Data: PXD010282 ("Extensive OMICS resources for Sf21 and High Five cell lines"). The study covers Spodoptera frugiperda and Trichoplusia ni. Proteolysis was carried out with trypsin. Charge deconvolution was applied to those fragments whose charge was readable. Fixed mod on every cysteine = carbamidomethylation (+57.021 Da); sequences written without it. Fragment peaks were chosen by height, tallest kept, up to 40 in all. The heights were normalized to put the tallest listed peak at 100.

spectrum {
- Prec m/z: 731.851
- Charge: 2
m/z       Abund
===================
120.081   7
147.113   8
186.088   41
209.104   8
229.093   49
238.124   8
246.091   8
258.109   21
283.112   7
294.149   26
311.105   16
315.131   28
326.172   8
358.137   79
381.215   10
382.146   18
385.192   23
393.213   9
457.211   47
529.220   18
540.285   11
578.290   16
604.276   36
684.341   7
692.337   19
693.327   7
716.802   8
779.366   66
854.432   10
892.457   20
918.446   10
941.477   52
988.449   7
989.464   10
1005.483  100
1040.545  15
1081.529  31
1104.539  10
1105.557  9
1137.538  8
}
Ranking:
- (pyro)-QTLMNLSNASASSR (confidence 90%)
Mods: cyclisation to pyroglutamate on the N-terminus | Monoisotopic mass: 1461.6882 Da | Intensity explained: 22% | Bond coverage: 6 of 13 | Protein: Condensin complex subunit 1 (LOC113499036, A0A7E5W3F9) | Precursor neutral mass: 1461.687 Da
Ion assignments:
- 578.290: y(6)
- 692.337: y(7)
- 779.366: y(8)
- 892.457: y(9)
- 1137.538: y(11)
- 326.172: b(3)
- 457.211: b(4)
- 684.341: b(6)
- 989.464: y(10)-NH3